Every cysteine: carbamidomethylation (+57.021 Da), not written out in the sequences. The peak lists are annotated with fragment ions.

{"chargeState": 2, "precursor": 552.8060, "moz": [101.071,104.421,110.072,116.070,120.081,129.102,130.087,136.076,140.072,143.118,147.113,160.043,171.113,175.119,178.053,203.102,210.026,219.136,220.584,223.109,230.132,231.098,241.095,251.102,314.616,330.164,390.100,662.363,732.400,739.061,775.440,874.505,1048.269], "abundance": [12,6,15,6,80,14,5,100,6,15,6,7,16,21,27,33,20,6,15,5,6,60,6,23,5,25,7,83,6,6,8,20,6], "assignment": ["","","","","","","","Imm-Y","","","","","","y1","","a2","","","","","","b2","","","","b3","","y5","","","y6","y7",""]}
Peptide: TEVIPLNYR
Assignment confidence: fairly high, 95%
Modifications: none
Elemental formula: C50H81N13O15
Precursor error: -0.1 ppm
Cleavages seen: 4 of 8
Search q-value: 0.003
Neutral mass: 1103.597 Da

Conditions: Proteins were proteolysed with trypsin. Acquisition was done on Orbitrap Fusion. Peaks come from MaxQuant's processed lists, in which most multiply charged fragments are given as 1+.